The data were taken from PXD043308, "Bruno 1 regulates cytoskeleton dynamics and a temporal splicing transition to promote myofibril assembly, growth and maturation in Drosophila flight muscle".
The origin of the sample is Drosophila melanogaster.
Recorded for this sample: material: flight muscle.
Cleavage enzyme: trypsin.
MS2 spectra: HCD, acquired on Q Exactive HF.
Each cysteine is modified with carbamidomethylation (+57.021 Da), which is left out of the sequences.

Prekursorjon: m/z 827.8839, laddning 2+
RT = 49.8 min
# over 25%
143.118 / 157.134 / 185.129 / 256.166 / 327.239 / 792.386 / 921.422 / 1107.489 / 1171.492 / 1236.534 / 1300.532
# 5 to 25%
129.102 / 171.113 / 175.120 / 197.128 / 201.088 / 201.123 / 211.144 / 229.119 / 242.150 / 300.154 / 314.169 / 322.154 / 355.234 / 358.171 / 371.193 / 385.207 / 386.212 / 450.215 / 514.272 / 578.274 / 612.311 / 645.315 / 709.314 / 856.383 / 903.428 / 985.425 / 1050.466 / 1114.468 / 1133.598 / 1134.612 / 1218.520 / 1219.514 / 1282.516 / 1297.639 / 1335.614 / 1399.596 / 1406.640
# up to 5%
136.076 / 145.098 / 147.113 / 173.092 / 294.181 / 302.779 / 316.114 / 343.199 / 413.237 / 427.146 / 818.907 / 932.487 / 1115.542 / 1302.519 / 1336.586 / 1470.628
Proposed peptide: IAAVEGEEFMQQM(+15.99)R
ID confidence: 0.99
Modifications: oxidation on M13
Molecular formula: C69H111N19O24S2
Calculated mass: 1653.7491 Da
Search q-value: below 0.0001
Source protein: Stretchin-Mlck, isoform R (Strn-Mlck, A1ZA73)
Order not shown by the fragments: I1-A2
Fragment matches:
ion	m/z
int AV-CO	143.118
a2	157.134
int AV	171.113
y1	175.120
b2	185.129
int VE-CO	201.123
int VE	229.119
int AAV	242.150
b3	256.166
int AVE	300.154
int EGE	316.114
y2	322.154
a4	327.239
b4	355.234
int AAVE	371.193
y3	450.215
y4-CH4SO	514.272
y4	578.274
y5-CH4SO	645.315
y5	709.314
y6-CH4SO	792.386
y6	856.383
y7-CH4SO	921.422
y7	985.425
y8-CH4SO	1050.466
y9-CH4SO	1107.489
y8	1114.468
y9	1171.492
y10-CH4SO	1236.534
y10-H2O	1282.516
y10	1300.532
y11	1399.596
y12-CH4SO	1406.640
y12	1470.628